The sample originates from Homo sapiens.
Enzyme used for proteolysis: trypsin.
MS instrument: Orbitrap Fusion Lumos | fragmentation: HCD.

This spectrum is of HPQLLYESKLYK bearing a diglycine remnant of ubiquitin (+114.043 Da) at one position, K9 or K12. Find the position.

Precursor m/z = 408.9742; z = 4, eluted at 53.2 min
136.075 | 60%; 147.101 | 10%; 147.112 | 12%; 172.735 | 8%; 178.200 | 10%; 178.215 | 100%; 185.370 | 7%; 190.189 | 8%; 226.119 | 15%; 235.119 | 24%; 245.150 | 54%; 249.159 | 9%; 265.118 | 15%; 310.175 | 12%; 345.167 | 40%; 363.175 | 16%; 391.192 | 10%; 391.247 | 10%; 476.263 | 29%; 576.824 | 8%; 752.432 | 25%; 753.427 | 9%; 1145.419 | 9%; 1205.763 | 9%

A fit to y1 at 147.112 and y2 at 310.175 is obtained with K9 and not with K12. The modification lies on K9, hence HPQLLYESK(gg)LYK.

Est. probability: 99%
Assigned peaks: 136.075 [immonium Y]; 147.112 [y1]; 226.119 [internal PQ]; 235.119 [b2]; 310.175 [y2]; 345.167 [b3-H2O]; 363.175 [b3]; 476.263 [b4]; 752.432 [y5]